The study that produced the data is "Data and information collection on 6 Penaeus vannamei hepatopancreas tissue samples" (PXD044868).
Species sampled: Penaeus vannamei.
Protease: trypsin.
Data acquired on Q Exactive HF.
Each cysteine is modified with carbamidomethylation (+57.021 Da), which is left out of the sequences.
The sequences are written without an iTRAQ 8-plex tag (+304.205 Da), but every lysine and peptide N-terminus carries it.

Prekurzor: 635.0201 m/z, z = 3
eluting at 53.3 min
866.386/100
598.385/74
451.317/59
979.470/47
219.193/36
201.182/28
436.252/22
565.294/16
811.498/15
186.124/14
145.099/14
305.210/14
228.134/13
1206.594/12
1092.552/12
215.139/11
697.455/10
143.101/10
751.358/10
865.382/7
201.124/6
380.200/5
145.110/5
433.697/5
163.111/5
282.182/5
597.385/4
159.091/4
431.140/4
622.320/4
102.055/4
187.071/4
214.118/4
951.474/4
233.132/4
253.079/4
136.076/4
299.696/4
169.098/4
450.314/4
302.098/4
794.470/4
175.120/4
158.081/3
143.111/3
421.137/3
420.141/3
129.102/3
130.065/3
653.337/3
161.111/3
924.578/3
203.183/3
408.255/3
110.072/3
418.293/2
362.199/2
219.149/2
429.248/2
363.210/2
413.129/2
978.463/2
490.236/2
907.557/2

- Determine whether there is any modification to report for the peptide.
  Nope.

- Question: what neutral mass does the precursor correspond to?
  M = (m/z − 1.00728) × 3 = 1902.038 Da.

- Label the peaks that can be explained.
  E immonium at 102.055, int. NV-28 at 186.124, int. EG at 187.071, int. NV at 214.118, int. LN at 228.134, y2(2+) at 299.696, int. GED at 302.098, intact tag at 305.210, a1 at 408.255, int. EGED at 431.140, b1 at 436.252, y1 at 451.317, b2 at 565.294, y2 at 598.385, b3 at 622.320, y3 at 697.455, b4 at 751.358, y4-17 at 794.470, y4 at 811.498, b5 at 866.386, y5-17 at 907.557, y5 at 924.578, a6 at 951.474, b6 at 979.470, b7 at 1092.552, b8 at 1206.594

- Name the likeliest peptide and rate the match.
  MEGEDILNVFK
Confidence: 99%

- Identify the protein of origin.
  Pre-mRNA-splicing factor (C7M84_001023, A0A3R7R0J6), residues 1101 to 1111.

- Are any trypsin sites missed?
  No missed cleavages.